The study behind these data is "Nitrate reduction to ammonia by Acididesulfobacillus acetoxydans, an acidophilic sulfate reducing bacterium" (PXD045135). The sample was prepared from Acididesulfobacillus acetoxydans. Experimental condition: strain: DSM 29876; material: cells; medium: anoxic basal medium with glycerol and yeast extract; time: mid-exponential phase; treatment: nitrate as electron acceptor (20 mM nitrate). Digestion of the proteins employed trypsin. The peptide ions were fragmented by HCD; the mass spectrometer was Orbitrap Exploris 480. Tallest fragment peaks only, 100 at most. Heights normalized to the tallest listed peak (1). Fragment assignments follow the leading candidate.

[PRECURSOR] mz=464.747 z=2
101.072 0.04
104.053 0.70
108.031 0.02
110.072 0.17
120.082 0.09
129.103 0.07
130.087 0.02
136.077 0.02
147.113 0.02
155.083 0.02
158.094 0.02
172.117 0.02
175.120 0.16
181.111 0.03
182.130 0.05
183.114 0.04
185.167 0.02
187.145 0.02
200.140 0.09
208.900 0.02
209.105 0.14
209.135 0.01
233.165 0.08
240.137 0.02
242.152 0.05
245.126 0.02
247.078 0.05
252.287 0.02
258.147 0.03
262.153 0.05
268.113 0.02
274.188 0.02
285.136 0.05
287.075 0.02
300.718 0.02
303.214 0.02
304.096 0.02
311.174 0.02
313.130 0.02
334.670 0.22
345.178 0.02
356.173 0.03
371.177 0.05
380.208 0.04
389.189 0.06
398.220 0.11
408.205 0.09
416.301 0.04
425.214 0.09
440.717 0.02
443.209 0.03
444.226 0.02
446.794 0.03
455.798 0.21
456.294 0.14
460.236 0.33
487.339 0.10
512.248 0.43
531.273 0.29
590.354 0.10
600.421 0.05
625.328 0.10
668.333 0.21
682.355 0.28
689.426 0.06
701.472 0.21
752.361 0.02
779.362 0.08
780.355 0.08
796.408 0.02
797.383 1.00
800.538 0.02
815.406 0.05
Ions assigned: 175.120 y1 +R, 460.236 y4 +PGM, 531.273 y5 +A, 668.333 y6 +H, 334.670 y6++, 815.406 y7 +F, 408.205 y7++, 398.220 b3 +IFH, 158.094 y1-NH3, 443.209 y4-NH3, 380.208 b3-H2O, 233.165 a2, 356.173 internal FHA, 104.053 M immonium, 110.072 H immonium, 120.082 F immonium
Possible peptides:
1) IFHAPGMR, probability 0.98
Elemental formula: C42H65N13O9S
Explained intensity: 38%
Backbone bonds with an ion: 5 of 7
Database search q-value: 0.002
Taxon: Acididesulfobacillus acetoxydans
Residues the ladder does not order: P5-M7
Likely co-fragmented peptide: QVTLAIKR, 2+, precursor 464.80. Ions: 303.214 y2, 416.301 y3, 487.339 y4, 600.421 y5, 701.472 y6, 800.538 y7